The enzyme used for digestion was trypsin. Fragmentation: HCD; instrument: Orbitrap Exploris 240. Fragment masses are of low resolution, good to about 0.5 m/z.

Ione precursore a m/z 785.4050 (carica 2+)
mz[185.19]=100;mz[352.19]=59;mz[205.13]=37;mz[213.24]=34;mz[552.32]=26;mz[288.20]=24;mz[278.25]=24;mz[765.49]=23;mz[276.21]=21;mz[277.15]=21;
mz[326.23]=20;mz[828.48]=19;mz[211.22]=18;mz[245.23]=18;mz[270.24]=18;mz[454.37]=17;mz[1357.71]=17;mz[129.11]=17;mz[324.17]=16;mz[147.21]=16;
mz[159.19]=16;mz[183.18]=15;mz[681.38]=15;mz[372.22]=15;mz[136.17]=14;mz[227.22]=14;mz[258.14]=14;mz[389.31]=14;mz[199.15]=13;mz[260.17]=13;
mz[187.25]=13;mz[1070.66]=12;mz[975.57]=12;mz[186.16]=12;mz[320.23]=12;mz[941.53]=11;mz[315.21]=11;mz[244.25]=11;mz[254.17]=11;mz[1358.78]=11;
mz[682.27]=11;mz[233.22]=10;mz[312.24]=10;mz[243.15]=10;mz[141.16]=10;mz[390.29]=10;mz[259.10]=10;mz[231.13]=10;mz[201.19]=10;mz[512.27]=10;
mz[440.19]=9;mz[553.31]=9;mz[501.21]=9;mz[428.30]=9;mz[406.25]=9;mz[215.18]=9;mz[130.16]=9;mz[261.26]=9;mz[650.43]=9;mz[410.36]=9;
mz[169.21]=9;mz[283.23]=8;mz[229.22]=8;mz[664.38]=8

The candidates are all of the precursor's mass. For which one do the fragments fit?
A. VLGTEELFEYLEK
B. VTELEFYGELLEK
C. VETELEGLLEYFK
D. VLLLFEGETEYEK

Choice A (VLGTEELFEYLEK). For the b and y ions, the match counts are 12 for A, 4 for B, 3 for C and 6 for D.

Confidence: confident
Ions assigned: 129.11 = y1-H2O | 136.17 = imm(Y) | 147.21 = y1 | 185.19 = a2 | 213.24 = b2 | 270.24 = b3 | 276.21 = y2 | 372.22 = y3-NH3 | 389.31 = y3 | 552.32 = y4 | 553.31 = y4 M+1 | 664.38 = y5-NH3 | 681.38 = y5 | 828.48 = y6 | 941.53 = y7 | 1070.66 = y8 | 1357.71 = y11 | 1358.78 = y11 M+1